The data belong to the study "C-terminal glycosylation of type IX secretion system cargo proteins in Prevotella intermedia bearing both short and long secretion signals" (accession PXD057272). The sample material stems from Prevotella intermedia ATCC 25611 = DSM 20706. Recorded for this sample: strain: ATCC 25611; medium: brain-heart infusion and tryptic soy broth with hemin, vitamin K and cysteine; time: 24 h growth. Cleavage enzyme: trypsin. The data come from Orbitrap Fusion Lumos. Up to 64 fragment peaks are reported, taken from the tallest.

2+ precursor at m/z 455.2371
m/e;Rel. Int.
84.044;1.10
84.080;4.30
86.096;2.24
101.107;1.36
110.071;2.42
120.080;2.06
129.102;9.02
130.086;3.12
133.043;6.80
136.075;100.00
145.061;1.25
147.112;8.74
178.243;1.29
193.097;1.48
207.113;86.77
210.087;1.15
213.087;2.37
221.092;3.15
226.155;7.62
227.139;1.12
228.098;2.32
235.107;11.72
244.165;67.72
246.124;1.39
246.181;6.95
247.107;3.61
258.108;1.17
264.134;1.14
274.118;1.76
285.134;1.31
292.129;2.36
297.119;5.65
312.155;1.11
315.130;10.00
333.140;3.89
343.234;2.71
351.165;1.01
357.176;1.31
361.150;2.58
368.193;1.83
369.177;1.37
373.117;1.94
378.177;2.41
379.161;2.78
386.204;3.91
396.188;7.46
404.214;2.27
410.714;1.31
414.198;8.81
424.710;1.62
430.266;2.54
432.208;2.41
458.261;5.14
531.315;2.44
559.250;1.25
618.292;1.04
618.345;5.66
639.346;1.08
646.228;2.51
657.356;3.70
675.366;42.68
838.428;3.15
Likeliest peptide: AYGSTSVPK - confident
Mods: none
Elemental formula: C40H64N10O14
Calculated mass: 908.4603 Da
Intensity explained: 80%
Backbone bonds with an ion: 8 of 8
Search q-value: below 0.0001
Neutral mass: 908.460 Da
Fragment assignments: imm. K-NH3 = 84.080, imm. K = 101.107, y1-H2O = 129.102, y1-NH3 = 130.086, imm. Y = 136.075, int GS = 145.061, y1 = 147.112, int YG-CO = 193.097, a2 = 207.113, int YG = 221.092, y2-H2O = 226.155, y2-NH3 = 227.139, b2 = 235.107, y2 = 244.165, a3 = 264.134, b3-H2O = 274.118, b3 = 292.129, int GSTS = 333.140, y3 = 343.234, a4 = 351.165, b4-H2O = 361.150, b4 = 379.161, y8-H2O²⁺ = 410.714, y4 = 430.266, y5 = 531.315, y6 = 618.345, y7-H2O = 657.356, y7 = 675.366, y8 = 838.428